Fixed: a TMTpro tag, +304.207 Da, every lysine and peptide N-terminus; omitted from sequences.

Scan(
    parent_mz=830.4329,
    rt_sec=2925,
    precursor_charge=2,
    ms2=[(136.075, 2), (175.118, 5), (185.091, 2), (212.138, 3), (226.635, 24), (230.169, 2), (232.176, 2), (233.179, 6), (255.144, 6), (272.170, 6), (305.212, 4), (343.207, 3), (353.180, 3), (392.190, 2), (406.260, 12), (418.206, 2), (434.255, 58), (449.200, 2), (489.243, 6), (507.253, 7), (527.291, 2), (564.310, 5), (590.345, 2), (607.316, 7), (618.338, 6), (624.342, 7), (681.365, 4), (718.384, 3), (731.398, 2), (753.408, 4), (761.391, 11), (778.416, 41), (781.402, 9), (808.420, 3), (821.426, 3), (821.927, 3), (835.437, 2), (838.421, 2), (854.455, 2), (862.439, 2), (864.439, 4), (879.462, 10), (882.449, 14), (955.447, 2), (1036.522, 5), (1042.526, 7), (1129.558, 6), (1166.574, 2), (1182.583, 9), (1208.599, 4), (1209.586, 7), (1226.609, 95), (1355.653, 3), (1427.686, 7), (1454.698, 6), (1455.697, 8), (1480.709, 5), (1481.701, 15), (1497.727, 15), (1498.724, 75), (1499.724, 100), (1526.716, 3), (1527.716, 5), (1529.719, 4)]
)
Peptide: EPSYTPGPPSAPR, 99%
Chemical formula: C68[13C]7H115N17[15N]2O23
Precursor mass error: -4.6 ppm
Explained intensity: 53%
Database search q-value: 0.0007
Measured neutral mass: 1658.851 Da
Residues the ladder does not order: P9-S10
Identified fragments: 1226.61 is y12, 434.26 is b1, 778.42 is y8, 882.45 is b5, 406.26 is a1, 761.39 is y8-NH3, 879.46 is y9, 781.40 is b4, 607.32 is y6-NH3, 1209.59 is y12-NH3, 624.34 is y6, 1042.53 is y10, 507.25 is internal PGPPSA, 255.14 is y2-NH3, 618.34 is b3, 1129.56 is y11, 272.17 is y2, 175.12 is y1, 1036.52 is b7, 1208.60 is y12-H2O, 864.44 is b5-H2O, 305.21 is whole tag, 753.41 is a4, 681.37 is y7, 353.18 is internal TPGP, 821.93 is p-H2O 2+ iso1, 343.21 is y3, 821.43 is p-H2O 2+, 862.44 is y9-NH3, 136.08 is Imm-Y, 185.09 is internal PS, 527.29 is y5, 590.35 is a3, 449.20 is internal PSYT, 854.46 is a5

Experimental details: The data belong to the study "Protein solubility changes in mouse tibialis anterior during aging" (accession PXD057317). The sample was taken from Mus musculus. The study examines age-related changes in protein solubility (the insoluble proteome) in mouse tibialis anterior muscle. Soluble and insoluble tissue fractions from mice of different ages were labelled with 18-plex TMT, pooled, and fractionated before LC-MS/MS. Experimental condition: material: tibialis anterior muscle; fraction: 42. Proteolytic enzyme: trypsin. Fragment spectra were generated by HCD and measured on Orbitrap Exploris 480.